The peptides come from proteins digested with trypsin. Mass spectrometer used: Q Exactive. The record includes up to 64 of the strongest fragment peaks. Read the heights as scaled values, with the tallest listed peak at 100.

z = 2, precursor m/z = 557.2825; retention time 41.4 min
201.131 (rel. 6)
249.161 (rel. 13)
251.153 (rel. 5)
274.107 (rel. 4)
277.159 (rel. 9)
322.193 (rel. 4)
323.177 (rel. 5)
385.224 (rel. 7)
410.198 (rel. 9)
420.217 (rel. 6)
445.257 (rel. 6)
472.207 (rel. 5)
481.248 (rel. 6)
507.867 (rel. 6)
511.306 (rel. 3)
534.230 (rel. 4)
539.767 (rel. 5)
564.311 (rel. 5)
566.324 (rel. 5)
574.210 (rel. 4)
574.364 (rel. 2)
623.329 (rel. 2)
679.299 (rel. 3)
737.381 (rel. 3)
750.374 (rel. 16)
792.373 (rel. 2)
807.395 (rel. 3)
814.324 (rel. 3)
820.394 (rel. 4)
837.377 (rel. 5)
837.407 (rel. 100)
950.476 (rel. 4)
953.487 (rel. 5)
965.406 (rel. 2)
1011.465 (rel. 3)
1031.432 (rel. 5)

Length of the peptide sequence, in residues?
A total of 9 residues.

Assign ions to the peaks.
249.161 (a(2)), 277.159 (b(2)), 322.193 (y(2)), 410.198 (y(7)-H2O^2), 564.311 (y(4)), 679.299 (b(6)), 750.374 (y(6)), 792.373 (b(7)), 820.394 (y(7)-NH3), 837.407 (y(7)), 950.476 (y(8))

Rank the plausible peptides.
YLSGEEIFR [99%]